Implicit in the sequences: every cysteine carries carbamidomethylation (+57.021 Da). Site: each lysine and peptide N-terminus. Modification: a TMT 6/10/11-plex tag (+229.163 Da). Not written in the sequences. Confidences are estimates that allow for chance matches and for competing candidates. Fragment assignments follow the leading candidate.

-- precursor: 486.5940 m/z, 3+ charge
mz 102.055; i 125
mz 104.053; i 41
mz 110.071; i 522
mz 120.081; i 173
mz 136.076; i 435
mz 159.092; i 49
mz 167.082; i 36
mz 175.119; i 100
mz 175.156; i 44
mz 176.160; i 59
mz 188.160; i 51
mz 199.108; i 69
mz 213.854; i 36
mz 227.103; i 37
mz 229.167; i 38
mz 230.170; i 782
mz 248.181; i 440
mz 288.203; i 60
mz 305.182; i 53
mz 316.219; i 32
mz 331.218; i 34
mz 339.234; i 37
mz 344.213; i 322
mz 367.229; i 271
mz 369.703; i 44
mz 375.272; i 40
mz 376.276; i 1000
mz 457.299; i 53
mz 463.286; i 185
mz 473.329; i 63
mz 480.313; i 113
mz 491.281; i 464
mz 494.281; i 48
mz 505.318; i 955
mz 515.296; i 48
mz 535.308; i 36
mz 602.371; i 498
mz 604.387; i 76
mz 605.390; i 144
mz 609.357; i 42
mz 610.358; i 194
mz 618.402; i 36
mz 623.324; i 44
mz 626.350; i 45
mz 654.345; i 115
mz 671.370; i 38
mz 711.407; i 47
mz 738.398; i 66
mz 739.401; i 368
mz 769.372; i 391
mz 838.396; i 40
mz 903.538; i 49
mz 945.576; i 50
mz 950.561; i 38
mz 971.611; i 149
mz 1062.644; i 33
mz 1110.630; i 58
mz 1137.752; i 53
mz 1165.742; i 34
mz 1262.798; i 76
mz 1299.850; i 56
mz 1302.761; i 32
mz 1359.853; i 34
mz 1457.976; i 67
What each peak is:
y1+ +K	376.28
y2+ +E	505.32
y3+ +P	602.37
b1+ +N	344.21
b2+ +F	491.28
b3+ +Y	654.35
b4+ +D	769.37
b5-H2O+	838.40
a1+	316.22
a2+	463.29
a3+	626.35
PE-CO internal	199.11
PE internal	227.10
imm E	102.06
imm F	120.08
imm Y	136.08
intact tag	230.17
Best hit: NFYDSPEK
Confidence: 0.99
Elemental formula: C61[13C]8H102N12[15N]2O20
Theoretical neutral mass: 1456.7604 Da
Precursor mass error: -0.2 ppm
Explained intensity: 58%
Backbone bonds with an ion: 7 of 7
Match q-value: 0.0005
Protein: NADH dehydrogenase [ubiquinone] 1 beta subcomplex subunit 5, mitochondrial (NDUFB5, O43674)
Position in protein: 124-131
Observed mass: 1456.760 Da
Order not shown by the fragments: none

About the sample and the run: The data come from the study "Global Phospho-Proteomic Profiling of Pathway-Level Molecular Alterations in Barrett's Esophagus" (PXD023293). Origin (species): Homo sapiens. Biopsies lysed in 8 M urea, homogenized, reduced/alkylated, trypsin digested, TMT-11plex labelled and pooled; offline reverse-phase fractionation (discovery cohort); TiO2 phosphopeptide enrichment; Easy nLC 1200 nanoflow LC on Q Exactive HF-X, HCD; MaxQuant search. Sample conditions: material: esophageal biopsy; multiplexed: Barrett's esophagus, paired adjacent normal and non-Barrett's control biopsies. Proteins were digested with trypsin. Data acquired on Q Exactive HF-X. Note that fragments of known charge are reported as if singly charged.